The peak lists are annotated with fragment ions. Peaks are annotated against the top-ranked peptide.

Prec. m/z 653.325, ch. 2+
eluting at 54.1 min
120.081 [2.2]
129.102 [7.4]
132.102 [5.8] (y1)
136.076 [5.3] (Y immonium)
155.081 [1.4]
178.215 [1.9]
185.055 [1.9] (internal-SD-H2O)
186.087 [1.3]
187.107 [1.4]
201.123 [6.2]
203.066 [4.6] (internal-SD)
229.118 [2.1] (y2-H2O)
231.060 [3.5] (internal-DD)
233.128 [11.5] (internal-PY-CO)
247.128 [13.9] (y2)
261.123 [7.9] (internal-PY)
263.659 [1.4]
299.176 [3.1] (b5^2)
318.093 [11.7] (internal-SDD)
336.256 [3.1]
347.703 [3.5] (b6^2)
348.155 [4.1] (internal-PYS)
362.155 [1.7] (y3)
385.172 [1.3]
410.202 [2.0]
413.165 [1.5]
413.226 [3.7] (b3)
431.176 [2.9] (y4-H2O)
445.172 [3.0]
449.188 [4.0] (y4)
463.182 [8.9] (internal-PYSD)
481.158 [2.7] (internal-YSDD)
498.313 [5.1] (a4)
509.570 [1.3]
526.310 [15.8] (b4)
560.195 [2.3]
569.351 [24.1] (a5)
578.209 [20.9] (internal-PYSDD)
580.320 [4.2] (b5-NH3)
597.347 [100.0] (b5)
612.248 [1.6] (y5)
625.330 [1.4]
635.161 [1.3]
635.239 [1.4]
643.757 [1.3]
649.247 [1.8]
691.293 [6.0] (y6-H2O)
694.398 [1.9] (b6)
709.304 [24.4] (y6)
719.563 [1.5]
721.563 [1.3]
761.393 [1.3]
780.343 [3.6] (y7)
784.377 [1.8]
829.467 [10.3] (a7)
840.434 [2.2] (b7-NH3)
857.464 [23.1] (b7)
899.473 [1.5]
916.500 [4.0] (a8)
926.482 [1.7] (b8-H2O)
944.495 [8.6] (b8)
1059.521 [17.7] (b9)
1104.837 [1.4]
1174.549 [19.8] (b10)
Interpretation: RQQLAPYSDDL (confidence 0.99)
Formula: C56H88N16O20; Calculated monoisotopic mass: 1304.6361 Da; Share of listed intensity explained: 88%; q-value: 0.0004; Protein match: Apolipoprotein A-I (APOA1, P15497); Protein's organism: Bos taurus

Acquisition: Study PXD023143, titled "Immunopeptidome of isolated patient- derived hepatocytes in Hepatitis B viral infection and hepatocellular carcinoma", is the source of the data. This one is from Homo sapiens. Sample conditions: extract: HLA-I bound peptides (immunoprecipitation). Digestion enzyme: none used. These are HCD spectra acquired on Orbitrap Fusion Lumos.